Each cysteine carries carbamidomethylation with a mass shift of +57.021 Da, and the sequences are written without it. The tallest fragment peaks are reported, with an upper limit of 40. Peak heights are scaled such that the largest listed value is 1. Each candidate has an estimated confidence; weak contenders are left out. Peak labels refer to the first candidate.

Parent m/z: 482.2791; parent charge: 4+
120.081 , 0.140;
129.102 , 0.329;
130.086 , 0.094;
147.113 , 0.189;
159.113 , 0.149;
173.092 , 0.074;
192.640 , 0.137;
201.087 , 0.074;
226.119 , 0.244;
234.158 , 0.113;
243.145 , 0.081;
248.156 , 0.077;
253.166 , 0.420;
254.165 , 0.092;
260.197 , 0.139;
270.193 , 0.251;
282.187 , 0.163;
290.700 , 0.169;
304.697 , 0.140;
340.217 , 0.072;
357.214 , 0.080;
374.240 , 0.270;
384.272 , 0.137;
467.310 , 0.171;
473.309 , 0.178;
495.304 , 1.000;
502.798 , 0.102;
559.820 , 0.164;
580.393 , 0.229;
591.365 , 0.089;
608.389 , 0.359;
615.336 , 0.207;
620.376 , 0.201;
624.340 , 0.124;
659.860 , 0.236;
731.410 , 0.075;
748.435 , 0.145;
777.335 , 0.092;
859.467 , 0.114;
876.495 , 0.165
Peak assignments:
mz,ion
147.113,y1 +K
260.197,y2 +L
374.240,y3 +N
473.309,y4 +V
620.376,y5 +F
748.435,y6 +Q
876.495,y7 +Q
502.798,y8++ +K
559.820,y9++ +N
624.340,y10++ +E
659.860,y11++ +A
270.193,b2 +LR
495.304,b4 +PQ
248.156,b4++
608.389,b5 +L
304.697,b5++
340.217,b6++ +A
129.102,y1-H2O
130.086,y1-NH3
357.214,y3-NH3
731.410,y6-NH3
859.467,y7-NH3
615.336,y10-H2O++
253.166,b2-NH3
591.365,b5-NH3
467.310,a4
580.393,a5
173.092,internal AE-CO
201.087,internal AE
226.119,internal PQ
243.145,internal NK
120.081,imm(F)
Suggested sequence: LRPQLAENKQQFVNLK
P(correct): 99%
Close rivals: none
Molecular formula: C86H144N26O24
Precursor mass error: +1.4 ppm
Bonds covered: 13 of 15
Stretches of unproven order: L1-R2, P3-Q4

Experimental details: Experimental condition: run type: standard. Fragmentation was done with HCD. Source: synthetic peptides.